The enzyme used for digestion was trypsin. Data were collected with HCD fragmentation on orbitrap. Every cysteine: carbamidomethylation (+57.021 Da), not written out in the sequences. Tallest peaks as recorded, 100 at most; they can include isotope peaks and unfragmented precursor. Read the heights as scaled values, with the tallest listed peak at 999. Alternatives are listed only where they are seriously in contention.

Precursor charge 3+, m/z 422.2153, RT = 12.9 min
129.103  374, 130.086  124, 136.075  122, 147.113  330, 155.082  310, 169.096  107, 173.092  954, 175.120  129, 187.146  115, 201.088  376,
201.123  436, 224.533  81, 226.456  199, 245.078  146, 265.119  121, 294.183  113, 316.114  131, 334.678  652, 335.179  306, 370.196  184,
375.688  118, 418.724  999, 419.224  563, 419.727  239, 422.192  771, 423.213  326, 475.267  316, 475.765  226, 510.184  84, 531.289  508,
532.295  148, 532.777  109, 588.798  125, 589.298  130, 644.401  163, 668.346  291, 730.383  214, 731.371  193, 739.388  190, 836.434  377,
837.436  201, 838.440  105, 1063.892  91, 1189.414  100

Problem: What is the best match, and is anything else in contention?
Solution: AEDLPAHGEAVR, 99%

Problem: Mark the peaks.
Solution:
418.724 → y8(2+)
173.092 → a2
334.678 → y6(2+)
419.224 → y8(2+)+i
531.289 → y5
836.434 → y8
201.088 → b2
475.267 → y9(2+)
335.179 → y6(2+)+i
668.346 → y6
419.727 → y8(2+)+2i
475.765 → y9(2+)+i
837.436 → y8+i
739.388 → y7
370.196 → y7(2+)
532.295 → y5+i
245.078 → ED internal
316.114 → b3
175.120 → y1
532.777 → y10(2+)
169.096 → PA internal
838.440 → y8+2i

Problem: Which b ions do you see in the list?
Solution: b2 and b3.